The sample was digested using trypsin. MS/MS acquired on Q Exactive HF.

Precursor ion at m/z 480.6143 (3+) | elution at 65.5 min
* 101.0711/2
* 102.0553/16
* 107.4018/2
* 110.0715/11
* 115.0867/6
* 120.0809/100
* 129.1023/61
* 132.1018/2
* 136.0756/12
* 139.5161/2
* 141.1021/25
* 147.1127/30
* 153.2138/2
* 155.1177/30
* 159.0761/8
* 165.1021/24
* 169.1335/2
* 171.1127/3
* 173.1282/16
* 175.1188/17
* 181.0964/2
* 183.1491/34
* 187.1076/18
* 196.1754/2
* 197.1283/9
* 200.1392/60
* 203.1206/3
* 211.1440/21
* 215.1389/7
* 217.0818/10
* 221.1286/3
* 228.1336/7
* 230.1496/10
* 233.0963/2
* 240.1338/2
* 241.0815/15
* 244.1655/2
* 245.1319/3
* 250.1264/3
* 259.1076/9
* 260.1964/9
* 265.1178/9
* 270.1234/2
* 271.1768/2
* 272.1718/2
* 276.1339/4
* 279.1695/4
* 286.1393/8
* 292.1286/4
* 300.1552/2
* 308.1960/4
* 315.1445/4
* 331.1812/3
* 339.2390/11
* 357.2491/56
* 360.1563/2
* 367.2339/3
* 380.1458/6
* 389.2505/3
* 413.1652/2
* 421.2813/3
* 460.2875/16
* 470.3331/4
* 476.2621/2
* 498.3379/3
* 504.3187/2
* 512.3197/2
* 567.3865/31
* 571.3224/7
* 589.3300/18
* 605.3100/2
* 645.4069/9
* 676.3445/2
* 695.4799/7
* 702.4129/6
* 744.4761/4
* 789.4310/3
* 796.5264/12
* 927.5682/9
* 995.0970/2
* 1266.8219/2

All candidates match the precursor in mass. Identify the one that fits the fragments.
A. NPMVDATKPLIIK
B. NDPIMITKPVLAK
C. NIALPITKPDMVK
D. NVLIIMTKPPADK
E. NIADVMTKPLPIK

Chosen: E (NIADVMTKPLPIK). b and y ions with a match: 2 for A, 1 for B, 2 for C, 1 for D and 9 for E.

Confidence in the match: 0.99
Peaks accounted for:
147.11 y1
260.20 y2
357.25 y3
470.33 y4
567.39 y5
695.48 y6
796.53 y7
927.57 y8
228.13 b2
129.10 y1-H2O
339.24 y3-H2O
200.14 a2
271.18 a3
286.14 internal ADV
300.16 internal IAD
308.20 internal PLP
421.28 internal PLPI